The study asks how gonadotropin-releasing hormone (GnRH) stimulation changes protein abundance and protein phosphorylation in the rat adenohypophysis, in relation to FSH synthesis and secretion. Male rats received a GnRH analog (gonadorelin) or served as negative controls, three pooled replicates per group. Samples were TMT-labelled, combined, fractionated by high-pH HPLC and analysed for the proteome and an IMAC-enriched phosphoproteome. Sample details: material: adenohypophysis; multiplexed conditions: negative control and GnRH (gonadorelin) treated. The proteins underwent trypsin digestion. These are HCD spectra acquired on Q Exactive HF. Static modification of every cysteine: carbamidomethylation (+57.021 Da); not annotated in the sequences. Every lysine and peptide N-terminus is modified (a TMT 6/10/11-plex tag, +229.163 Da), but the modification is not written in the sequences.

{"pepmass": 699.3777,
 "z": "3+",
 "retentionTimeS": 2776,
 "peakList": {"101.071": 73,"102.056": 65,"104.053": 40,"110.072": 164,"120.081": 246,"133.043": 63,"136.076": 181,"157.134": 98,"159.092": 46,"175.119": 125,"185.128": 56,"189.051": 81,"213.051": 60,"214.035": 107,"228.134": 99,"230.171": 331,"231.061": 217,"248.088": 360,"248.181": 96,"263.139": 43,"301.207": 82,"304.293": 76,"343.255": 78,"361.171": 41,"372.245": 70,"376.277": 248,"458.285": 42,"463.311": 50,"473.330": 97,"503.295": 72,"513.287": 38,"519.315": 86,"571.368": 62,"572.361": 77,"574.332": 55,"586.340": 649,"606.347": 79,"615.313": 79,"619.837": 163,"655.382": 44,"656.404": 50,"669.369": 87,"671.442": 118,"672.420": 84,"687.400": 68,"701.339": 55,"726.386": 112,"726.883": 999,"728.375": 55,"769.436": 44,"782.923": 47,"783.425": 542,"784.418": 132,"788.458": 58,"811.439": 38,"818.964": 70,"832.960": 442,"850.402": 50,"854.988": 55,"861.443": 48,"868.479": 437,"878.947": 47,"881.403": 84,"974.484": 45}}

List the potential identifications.
AAFSCDKVDIVAIND
Estimated confidence: confident

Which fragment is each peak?
y(2) 248.09; y(3) 361.17; b(1) 301.21; b(2) 372.25; b(3) 519.32; b(4) 606.35; b(6) 881.40; b(7)++ 619.84; b(8)++ 669.37; b(9)++ 726.88; b(10)++ 783.43; b(11)++ 832.96; b(12)++ 868.48; y(2)-NH3 231.06; int(AI-CO) 157.13; int(AI) 185.13; int(IN) 228.13; int(DKV) 572.36; Imm-F 120.08; Imm-C(cam) 133.04; tag ion 230.17

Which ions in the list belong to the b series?
b1, b2, b3, b4, b6, b7, b8, b9, b10, b11 and b12.

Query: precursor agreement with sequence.
The computed m/z is 699.3748; the error is therefore +4.2 ppm.

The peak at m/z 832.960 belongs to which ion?
m/z 832.960 is assigned as b(11)++, that is, the first 11 residues (AAFSCDKVDIV), charge 2+.